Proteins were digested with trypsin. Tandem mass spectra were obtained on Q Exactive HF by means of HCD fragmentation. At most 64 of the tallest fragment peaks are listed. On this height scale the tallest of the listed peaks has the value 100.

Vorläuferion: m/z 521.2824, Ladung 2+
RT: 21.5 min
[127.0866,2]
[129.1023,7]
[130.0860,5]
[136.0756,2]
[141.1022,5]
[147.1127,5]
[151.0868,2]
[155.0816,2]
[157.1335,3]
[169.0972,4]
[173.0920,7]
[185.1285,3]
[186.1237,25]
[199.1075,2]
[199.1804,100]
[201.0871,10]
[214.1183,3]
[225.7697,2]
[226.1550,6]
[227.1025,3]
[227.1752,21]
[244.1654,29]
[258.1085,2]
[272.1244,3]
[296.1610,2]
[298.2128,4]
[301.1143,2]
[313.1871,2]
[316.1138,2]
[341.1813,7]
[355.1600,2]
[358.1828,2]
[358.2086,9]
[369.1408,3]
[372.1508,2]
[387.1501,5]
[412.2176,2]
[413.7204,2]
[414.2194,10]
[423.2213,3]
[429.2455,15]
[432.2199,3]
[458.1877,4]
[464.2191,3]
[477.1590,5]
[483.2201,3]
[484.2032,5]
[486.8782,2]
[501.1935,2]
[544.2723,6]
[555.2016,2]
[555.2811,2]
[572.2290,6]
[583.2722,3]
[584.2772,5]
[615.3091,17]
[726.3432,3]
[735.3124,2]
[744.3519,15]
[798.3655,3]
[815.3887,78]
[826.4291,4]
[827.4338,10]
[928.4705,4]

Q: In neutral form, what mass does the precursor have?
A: The m/z less the proton mass (1.00728), all multiplied by 2, is 1040.550 Da.

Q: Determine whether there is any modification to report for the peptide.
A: No reportable modification.

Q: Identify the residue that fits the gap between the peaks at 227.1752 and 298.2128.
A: The gap equals 71.0376 and corresponds to alanine (A), which has a residue mass of 71.0371.

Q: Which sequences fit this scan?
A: LIAEADANPK
Match probability: 99%

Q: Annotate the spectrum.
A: 147.1127 = y1; 244.1654 = y2; 358.2086 = y3; 429.2455 = y4; 544.2723 = y5; 615.3091 = y6; 744.3519 = y7; 815.3887 = y8; 928.4705 = y9; 227.1752 = b2; 298.2128 = b3; 129.1023 = y1-18; 130.0860 = y1-17; 226.1550 = y2-18; 341.1813 = y3-17; 412.2176 = y4-17; 726.3432 = y7-18; 798.3655 = y8-17; 199.1804 = a2; 157.1335 = internal IA-28; 173.0920 = internal AE-28; 185.1285 = internal IA; 201.0871 = internal AE; 258.1085 = internal ADA; 272.1244 = internal AEA; 301.1143 = internal DAN; 316.1138 = internal EAD; 372.1508 = internal ADAN; 387.1501 = internal AEAD

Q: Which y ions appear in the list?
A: y1, y2, y3, y4, y5, y6, y7, y8 and y9.

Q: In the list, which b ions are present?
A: b2 and b3.

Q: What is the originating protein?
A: ATP-dependent zinc metalloprotease FTSH 11, chloroplastic/mitochondrial (FTSH11, Q9FGM0, Arabidopsis thaliana), residues 179 to 188; number of other genes with the same peptide: 2.

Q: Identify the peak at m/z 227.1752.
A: m/z: 227.1752 | Ion: b2 | Description: the first 2 residues (LI), charge 1+